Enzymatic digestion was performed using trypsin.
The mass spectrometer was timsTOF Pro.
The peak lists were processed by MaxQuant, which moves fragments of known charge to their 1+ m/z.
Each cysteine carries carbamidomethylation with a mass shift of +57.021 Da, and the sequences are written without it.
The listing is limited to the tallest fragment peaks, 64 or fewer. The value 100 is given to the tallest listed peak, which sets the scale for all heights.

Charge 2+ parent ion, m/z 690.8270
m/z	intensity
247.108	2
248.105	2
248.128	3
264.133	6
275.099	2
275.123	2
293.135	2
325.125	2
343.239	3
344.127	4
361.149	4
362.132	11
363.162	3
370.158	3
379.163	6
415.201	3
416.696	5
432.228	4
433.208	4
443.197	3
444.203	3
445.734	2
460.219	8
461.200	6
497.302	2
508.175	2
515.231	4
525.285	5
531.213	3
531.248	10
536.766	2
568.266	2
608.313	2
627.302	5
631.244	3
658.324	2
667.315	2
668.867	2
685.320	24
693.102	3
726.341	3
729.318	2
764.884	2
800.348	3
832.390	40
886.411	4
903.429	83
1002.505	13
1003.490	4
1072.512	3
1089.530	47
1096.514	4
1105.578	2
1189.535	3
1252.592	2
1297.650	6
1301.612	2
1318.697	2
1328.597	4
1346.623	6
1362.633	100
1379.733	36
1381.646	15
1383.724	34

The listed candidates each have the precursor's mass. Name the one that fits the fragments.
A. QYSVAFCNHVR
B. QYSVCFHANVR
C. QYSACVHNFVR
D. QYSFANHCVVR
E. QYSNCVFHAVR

Option A.

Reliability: very high, 99%
Explained peaks: 264.133 (a2) | 275.099 (b2-NH3) | 361.149 (b3-H2O) | 362.132 (b3-NH3) | 379.163 (b3) | 416.696 (y6++) | 460.219 (b4-H2O) | 461.200 (b4-NH3) | 525.285 (y4) | 685.320 (y5) | 832.390 (y6) | 886.411 (y7-NH3) | 903.429 (y7) | 1002.505 (y8) | 1072.512 (y9-NH3) | 1089.530 (y9) | 1252.592 (y10)